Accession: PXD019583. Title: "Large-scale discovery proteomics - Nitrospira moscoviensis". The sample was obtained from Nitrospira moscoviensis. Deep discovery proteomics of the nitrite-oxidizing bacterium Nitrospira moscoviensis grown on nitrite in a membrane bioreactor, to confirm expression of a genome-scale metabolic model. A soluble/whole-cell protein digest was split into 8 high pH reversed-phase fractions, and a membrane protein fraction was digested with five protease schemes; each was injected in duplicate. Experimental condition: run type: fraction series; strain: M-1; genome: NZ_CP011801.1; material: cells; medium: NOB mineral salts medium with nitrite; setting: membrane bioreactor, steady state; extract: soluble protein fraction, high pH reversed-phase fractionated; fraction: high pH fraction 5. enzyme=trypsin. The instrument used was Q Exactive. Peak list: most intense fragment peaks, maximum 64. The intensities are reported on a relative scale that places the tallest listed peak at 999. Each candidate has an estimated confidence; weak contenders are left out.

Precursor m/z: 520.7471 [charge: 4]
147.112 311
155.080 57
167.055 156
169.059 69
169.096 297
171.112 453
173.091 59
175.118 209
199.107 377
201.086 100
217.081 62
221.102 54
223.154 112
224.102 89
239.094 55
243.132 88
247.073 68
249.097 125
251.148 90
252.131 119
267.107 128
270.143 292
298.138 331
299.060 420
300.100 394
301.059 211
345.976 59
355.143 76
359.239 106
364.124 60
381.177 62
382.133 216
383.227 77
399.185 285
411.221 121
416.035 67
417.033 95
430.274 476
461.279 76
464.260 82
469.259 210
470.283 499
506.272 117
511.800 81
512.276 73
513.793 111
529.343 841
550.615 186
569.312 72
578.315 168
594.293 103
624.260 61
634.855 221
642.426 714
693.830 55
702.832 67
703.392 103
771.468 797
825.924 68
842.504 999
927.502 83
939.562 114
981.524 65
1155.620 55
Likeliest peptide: (pyro)-QGMMDEHIEVGHRFPSVK (high)
PTMs: cyclisation to pyroglutamate on the N-terminus
Molecular formula: C90H138N26O27S2
Calculated mass: 2078.9666 Da
Share of listed intensity explained: 20%
Cleavages seen: 10 of 17
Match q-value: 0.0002
Protein match: Chlorite dismutase (cld2, A0A0K2GDB5)
Fragment matches: y1 +K (147.112) | y8 (927.502) | y8^2 (464.260) | y9^2 +V (513.793) | y10 +E (1155.620) | y10^2 (578.315) | y11^2 +I (634.855) | y12^2 +H (703.392) | y12^3 (469.259) | y13^3 +E (512.276) | y14^3 +D (550.615) | y15^3 +M (594.293) | b2 +(pyro)-QG (169.059) | b3 +M (300.100) | y10-H2O^2 (569.312) | int(DEH-H2O) (364.124) | int(DEH) (382.133)
Another precursor seems to contribute: TPAEIVAALR/2 at m/z 520.81, with y1 (175.118) | b2 (199.107) | b3 (270.143) | y3 (359.239) | b4 (399.185) | y4 (430.274) | y5 (529.343) | y6 (642.426) | y7 (771.468) | y8 (842.504) | y9 (939.562)